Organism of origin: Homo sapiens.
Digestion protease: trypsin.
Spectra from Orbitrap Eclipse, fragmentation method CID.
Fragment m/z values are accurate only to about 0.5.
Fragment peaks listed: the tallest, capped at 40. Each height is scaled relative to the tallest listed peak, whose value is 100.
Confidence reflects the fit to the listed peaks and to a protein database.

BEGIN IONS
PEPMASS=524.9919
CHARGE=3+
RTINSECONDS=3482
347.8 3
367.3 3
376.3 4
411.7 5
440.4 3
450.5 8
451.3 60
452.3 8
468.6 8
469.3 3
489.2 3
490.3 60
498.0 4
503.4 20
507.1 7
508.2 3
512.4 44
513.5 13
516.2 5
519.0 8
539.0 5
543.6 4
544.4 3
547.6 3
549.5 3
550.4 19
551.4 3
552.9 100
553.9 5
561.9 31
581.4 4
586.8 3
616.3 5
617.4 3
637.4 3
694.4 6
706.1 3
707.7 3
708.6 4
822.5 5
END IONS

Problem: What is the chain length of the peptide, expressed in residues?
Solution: Length: 8 residues.

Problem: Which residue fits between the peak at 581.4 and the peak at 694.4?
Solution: The match is leucine or isoleucine (L/I): gap 113.0, residue mass 113.1.

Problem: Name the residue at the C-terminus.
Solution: Residue: lysine (K).

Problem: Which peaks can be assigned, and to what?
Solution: y1+ at 451.3; y2+ at 550.4; y3+ at 637.4; y4++ at 376.3; b2+ at 581.4; b3+ at 694.4; b4+ at 822.5; b5++ at 468.6; b6++ at 512.4; b7++ at 561.9; b6-H2O++ at 503.4; b7-H2O++ at 552.9; prec-H2O+++ at 519.0; y1+ iso1 at 452.3; y2+ iso1 at 551.4

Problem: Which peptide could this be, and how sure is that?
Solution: [TMTpro]-YLLQNSVK[TMTpro]
Conf.: 99%

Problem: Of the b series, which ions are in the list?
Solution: b2, b3, b4, b5, b6 and b7.

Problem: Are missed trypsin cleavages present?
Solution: No missed sites.

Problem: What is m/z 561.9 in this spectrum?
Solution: m/z: 561.9 | Ion: b7++ | Description: the first 7 residues (YLLQNSV), charge 2+

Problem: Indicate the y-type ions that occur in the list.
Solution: y1, y2, y3 and y4.